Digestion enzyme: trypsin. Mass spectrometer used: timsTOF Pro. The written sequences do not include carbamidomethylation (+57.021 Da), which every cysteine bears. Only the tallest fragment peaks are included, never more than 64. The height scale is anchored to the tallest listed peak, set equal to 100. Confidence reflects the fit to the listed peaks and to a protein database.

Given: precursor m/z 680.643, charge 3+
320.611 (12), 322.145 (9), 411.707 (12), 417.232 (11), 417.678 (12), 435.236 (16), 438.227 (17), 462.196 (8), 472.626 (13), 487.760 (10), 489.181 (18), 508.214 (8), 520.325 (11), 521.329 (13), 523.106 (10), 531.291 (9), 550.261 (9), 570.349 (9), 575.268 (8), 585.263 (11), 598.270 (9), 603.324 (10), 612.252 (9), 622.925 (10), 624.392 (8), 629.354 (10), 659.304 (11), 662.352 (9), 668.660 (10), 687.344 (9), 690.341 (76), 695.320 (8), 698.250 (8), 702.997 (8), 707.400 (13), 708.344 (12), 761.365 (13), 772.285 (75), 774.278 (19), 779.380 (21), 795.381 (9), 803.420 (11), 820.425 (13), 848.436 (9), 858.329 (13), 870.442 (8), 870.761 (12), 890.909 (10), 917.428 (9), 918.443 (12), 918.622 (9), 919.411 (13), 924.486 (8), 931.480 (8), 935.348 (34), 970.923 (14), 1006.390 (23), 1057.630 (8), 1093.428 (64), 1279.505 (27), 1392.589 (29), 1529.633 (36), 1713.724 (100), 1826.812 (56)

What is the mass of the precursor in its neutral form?
2038.907 Da, i.e. (m/z − 1.00728) × 3.

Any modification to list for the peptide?
No.

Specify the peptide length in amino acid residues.
The peptide is 16 residues long.

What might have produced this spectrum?
VNIPSHLWSAYCCYNR (prob. 99%)

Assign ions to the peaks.
435.236 is int(IPSH), 612.252 is y(4), 708.344 is int(PSHLWS), 772.285 is y(5), 935.348 is y(6), 970.923 is y(15)++, 1006.390 is y(7), 1093.428 is y(8), 1279.505 is y(9), 1392.589 is y(10), 1529.633 is y(11), 1713.724 is y(13), 1826.812 is y(14)

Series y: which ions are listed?
y4, y5, y6, y7, y8, y9, y10, y11, y13, y14 and y15.

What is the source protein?
Endonuclease domain-containing 1 protein (GSONMT00056257001, A0A060YJY4, Oncorhynchus mykiss), residues 222 to 237.